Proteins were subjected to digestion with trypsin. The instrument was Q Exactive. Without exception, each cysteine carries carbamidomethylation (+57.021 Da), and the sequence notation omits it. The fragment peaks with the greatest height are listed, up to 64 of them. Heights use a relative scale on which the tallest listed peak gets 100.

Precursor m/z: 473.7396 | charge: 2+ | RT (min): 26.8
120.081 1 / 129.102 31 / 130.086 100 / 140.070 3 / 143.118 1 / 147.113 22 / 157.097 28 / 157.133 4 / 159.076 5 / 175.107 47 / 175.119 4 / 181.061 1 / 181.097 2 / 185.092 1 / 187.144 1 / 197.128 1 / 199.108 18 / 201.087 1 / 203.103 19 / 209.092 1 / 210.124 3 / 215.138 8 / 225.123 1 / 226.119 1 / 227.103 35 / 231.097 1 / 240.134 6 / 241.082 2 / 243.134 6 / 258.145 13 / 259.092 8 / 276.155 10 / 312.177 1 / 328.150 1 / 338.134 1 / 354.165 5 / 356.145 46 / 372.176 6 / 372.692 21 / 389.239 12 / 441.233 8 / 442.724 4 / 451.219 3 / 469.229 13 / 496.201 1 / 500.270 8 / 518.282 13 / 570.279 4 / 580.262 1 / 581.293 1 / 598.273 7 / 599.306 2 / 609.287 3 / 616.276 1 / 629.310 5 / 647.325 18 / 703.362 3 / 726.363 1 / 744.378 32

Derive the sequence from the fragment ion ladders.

Given a precursor m/z of 473.7396 and a charge of 2+, the neutral mass equals 945.465 Da.

From a start of water plus a proton (19.018), the y ions read from the C-terminal end:
y1 147.113: +128.095 = K
y2 276.155: +129.042 = E
y3 389.239: +113.084 = L/I
y4 518.282: +129.043 = E
y5 647.325: +129.043 = E
y6 744.378: +97.053 = P
Last y ion to MH+: 202.09 = a mass that would fit A + M, or T + T

These steps get as far as <gap 202.09>PEELEK, leaving the gaps open. Read L as L or I.

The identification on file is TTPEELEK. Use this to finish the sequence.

202.09 Da is TT, whose residues add up to 202.095.
The peptide's calculated mass is 945.465 Da.

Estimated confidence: very strong, 99%
Fragment ions:
- y1-H2O, 129.10
- y1-NH3, 130.09
- y1, 147.11
- a2, 175.11
- int TP-H2O, 181.10
- b2-H2O, 185.09
- int TP, 199.11
- b2, 203.10
- int PE-H2O, 209.09
- int EL-CO, 215.14
- int EL-H2O, 225.12
- int PE, 227.10
- int EE-CO, 231.10
- int EE-H2O, 241.08
- int EL, 243.13
- y2-H2O, 258.15
- int EE, 259.09
- y2, 276.16
- int TPE, 328.15
- int PEE-H2O, 338.13
- int EEL-H2O, 354.17
- int PEE, 356.15
- int EEL, 372.18
- y6^2, 372.69
- y3, 389.24
- int PEEL, 469.23
- y4-H2O, 500.27
- y4, 518.28
- int PEELE, 598.27
- y5-H2O, 629.31
- y5, 647.33
- y6-H2O, 726.36
- y6, 744.38